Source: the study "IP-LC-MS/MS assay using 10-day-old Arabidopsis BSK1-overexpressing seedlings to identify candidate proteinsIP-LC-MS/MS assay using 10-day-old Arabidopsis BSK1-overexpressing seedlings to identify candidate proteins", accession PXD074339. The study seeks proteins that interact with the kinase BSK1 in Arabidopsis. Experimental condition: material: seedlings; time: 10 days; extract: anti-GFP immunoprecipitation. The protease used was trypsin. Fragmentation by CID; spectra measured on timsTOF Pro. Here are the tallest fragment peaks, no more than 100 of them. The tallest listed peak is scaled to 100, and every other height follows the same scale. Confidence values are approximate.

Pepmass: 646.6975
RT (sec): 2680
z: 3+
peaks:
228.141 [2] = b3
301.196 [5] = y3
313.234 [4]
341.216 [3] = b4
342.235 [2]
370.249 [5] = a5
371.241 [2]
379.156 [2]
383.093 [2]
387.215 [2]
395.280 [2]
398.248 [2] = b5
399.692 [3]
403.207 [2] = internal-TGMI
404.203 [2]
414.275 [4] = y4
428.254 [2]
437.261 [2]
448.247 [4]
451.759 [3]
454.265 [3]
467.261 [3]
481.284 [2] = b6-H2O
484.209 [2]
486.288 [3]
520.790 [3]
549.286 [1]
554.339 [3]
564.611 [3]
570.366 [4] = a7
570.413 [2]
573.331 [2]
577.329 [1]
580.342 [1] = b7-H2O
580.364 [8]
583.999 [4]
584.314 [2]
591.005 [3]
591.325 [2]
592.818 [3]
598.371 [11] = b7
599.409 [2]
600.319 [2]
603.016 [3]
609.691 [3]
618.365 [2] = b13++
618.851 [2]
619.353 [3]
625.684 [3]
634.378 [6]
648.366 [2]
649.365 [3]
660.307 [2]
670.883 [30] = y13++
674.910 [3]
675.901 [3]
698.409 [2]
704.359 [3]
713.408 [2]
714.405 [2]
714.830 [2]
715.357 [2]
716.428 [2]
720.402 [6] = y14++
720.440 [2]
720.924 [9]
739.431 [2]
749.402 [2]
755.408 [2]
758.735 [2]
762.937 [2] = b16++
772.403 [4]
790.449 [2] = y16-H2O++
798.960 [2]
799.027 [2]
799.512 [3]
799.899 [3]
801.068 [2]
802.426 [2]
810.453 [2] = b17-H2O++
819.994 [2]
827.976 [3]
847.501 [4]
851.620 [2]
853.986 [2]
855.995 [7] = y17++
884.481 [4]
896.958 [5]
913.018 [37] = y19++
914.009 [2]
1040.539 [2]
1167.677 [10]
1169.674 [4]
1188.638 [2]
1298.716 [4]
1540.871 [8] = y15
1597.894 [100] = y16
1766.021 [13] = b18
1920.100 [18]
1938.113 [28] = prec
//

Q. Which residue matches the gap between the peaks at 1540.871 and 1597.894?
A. The match is glycine (G): gap 57.023, residue mass 57.021.

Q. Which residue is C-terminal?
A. G, glycine.

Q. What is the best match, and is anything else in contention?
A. IGGIGTVPVGRVETGMIKPG
Confidence: 99%

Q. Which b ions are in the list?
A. b3, b4, b5, b7, b13, b16 and b18.

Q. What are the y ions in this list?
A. y3, y4, y13, y14, y15, y16, y17 and y19.

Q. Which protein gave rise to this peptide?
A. Elongation factor 1-alpha 1 (A1, P0DH99), residues 244 to 263; number of other genes with the same peptide: 1.